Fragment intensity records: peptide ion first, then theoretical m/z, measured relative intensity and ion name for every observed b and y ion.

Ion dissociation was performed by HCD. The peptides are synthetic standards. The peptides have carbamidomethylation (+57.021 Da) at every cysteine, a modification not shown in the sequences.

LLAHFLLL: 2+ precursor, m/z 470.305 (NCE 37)
132.102 59 y1
218.139 1 b4^2
227.175 12 b2
245.186 16 y2
291.674 2 b5^2
298.213 2 b3
357.221 1 y6^2
435.271 49 b4
582.340 100 b5
642.397 1 y5
695.424 34 b6
713.434 1 y6
808.508 2 b7

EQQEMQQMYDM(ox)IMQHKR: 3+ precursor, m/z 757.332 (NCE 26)
175.119 10 y1
258.108 41 b2
619.294 25 y9^2
684.815 28 y10^2
748.844 100 y11^2
812.873 53 y12^2
878.393 90 y13^2
942.915 58 y14^2
1006.944 63 y15^2

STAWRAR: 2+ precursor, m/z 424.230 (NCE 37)
175.119 100 y1
189.087 46 b2
246.156 41 y2
260.124 2 b3
294.672 14 y4^2
330.190 25 y5^2
380.714 28 y6^2
446.203 2 b4
588.336 10 y4
602.305 22 b5
659.374 17 y5
673.342 6 b6

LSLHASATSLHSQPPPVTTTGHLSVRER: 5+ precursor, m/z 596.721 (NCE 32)
175.119 8 y1
201.123 3 b2
304.162 2 y2
352.197 2 y9^3
380.227 1 y6^2
385.879 3 y10^3
419.562 2 y11^3
445.233 8 b13^3
448.757 3 y7^2
451.266 2 b4
477.267 12 y8^2
477.584 2 b14^3
509.935 2 b15^3
517.286 4 y14^3
522.303 1 b5
527.791 19 y9^2
549.637 3 y15^3
559.801 4 b11^2
578.315 30 y10^2
603.317 4 b12^2
621.334 2 y17^3
628.839 76 y11^2
646.363 1 y5
667.347 100 b13^2
678.373 13 y12^2
680.373 2 b7
695.364 3 b21^3
715.873 9 b14^2
726.900 25 y13^2
764.399 2 b15^2
775.426 4 y14^2
823.952 2 y15^2
862.460 2 b17^2
1333.686 2 b13
1333.692 2 y25^2

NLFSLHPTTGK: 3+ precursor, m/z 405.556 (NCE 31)
147.113 10 y1
204.134 12 y2
228.134 8 b2
252.145 20 y5^2
305.182 21 y3
320.674 31 y6^2
377.216 5 y7^2
405.219 4 b7^2
406.230 20 y4
420.732 28 y8^2
494.267 17 y9^2
503.282 100 y5
640.341 19 y6
712.378 1 b6
753.425 7 y7
840.457 10 y8
987.526 1 y9

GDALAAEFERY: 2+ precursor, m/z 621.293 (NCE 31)
173.056 7 b2
182.081 2 y1
244.093 76 b3
338.182 10 y2
357.177 13 b4
407.690 1 y6^2
428.214 10 b5
443.209 1 y7^2
467.225 8 y3
499.251 3 b6
499.751 1 y8^2
535.269 1 y9^2
592.783 1 y10^2
614.293 25 y4
628.294 1 b7
743.336 32 y5
814.373 78 y6
885.410 100 y7
998.494 11 y8
1060.506 1 b10
1069.531 2 y9

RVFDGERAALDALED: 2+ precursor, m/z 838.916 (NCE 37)
134.045 5 y1
256.177 4 b2
263.087 3 y2
403.245 6 b3
430.722 12 b7^2
466.241 5 b8^2
501.759 7 b9^2
518.272 73 b4
558.301 9 b10^2
575.294 4 b5
615.815 100 b11^2
651.333 9 b12^2
704.336 9 b6
707.875 5 b13^2
772.397 13 b14^2
973.495 5 y9
1159.559 30 y11
1421.654 4 y13

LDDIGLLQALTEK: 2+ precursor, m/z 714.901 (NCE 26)
147.113 26 y1
229.118 37 b2
276.155 7 y2
344.145 98 b3
377.203 26 y3
457.229 16 b4
490.287 13 y4
514.251 24 b5
543.332 5 y10^2
561.324 22 y5
627.335 22 b6
658.359 17 y12^2
689.383 39 y6
740.419 12 b7
802.467 58 y7
915.551 20 y8
939.515 9 b9
972.572 100 y9
1085.656 11 y10
1200.683 13 y11
1315.710 10 y12

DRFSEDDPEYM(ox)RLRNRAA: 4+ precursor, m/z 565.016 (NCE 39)
161.092 6 y2
272.135 14 b2
294.172 2 y5^2
317.193 3 y3
350.714 6 y6^2
389.545 10 y9^3
419.204 8 b3
428.765 3 y7^2
431.236 6 y4
464.910 81 y11^3
506.236 19 b4
583.814 2 y9^2
635.278 30 b5
648.336 6 y10^2
696.862 3 y11^2
750.305 68 b6
865.332 100 b7

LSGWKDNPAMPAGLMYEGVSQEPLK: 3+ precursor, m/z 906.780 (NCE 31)
147.113 38 y1
201.123 21 b2
258.145 9 b3
357.250 56 y3
449.725 10 b8^2
485.243 20 b9^2
614.351 12 y5
663.319 25 b13^2
701.383 71 y6
800.451 16 y7
801.389 39 b7
809.911 42 y15^2
857.473 100 y8
898.442 15 b8
969.479 53 b9
986.515 57 y9
1100.519 93 b10
1149.579 82 y10
1280.619 45 y11
1393.703 19 y12
1438.715 14 b14
1450.725 23 y13
1618.815 41 y15

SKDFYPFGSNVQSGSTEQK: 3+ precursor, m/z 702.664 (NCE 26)
147.113 5 y1
216.134 8 b2
275.171 8 y2
331.161 6 b3
368.677 4 y7^2
369.676 5 b6^2
404.214 3 y3
432.707 10 y8^2
471.721 2 b8^2
478.230 10 b4
482.241 5 y9^2
505.262 5 y4
515.237 2 b9^2
539.262 3 y10^2
572.259 9 b10^2
582.778 1 y11^2
592.294 8 y5
611.289 3 y12^2
621.793 27 b11^2
641.293 66 b5
649.315 41 y6
684.823 7 y13^2
685.822 10 b12^2
729.338 5 b13^2
733.350 84 y14^2
736.347 100 y7
738.346 9 b6
801.365 1 b15^2
814.881 12 y15^2
864.406 71 y8
885.414 12 b7
942.436 8 b8
963.474 14 y9
1029.468 7 b9
1077.517 5 y10
1143.510 24 b10
1164.549 2 y11
1221.571 6 y12
1242.579 11 b11
1370.638 2 b12

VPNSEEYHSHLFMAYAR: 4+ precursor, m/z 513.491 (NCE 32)
175.119 15 y1
197.128 14 b2
205.113 3 y3^2
240.632 2 y4^2
246.156 15 y2
306.152 3 y5^2
379.686 3 y6^2
394.172 2 b10^3
409.219 48 y3
431.867 1 b11^3
465.892 3 y11^3
478.709 2 b8^2
480.257 100 y4
504.758 5 y8^2
548.274 7 y9^2
580.931 4 y14^3
590.755 27 b10^2
611.297 91 y5
616.803 15 y10^2
618.946 4 y15^3
647.297 17 b11^2
651.297 30 y16^3
656.289 3 b6
698.335 12 y11^2
720.831 6 b12^2
758.365 45 y6
762.856 11 y12^2
786.351 2 b13^2
819.352 2 b7
827.378 9 y13^2
870.894 29 y14^2
927.915 26 y15^2
956.411 4 b8
1008.508 10 y8
1043.443 3 b9
1095.540 12 y9
1180.502 1 b10
1232.599 3 y10

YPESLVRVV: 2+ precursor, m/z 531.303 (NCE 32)
118.086 2 y1
217.155 1 y2
261.123 12 b2
373.256 9 y3
390.166 5 b3
401.245 2 y7^2
423.229 3 b7^2
449.771 100 y8^2
472.324 15 y4
472.764 1 b8^2
477.198 1 b4
585.408 12 y5
672.440 75 y6
801.483 89 y7
898.536 30 y8

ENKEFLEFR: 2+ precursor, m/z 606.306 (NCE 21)
175.119 6 y1
244.093 7 b2
322.187 77 y2
372.188 15 b3
451.230 24 y3
484.764 61 y7^2
501.230 23 b4
541.785 100 y8^2
564.314 30 y4
648.299 6 b5
711.382 69 y5
761.383 5 b6
840.425 84 y6
890.425 27 b7
968.520 33 y7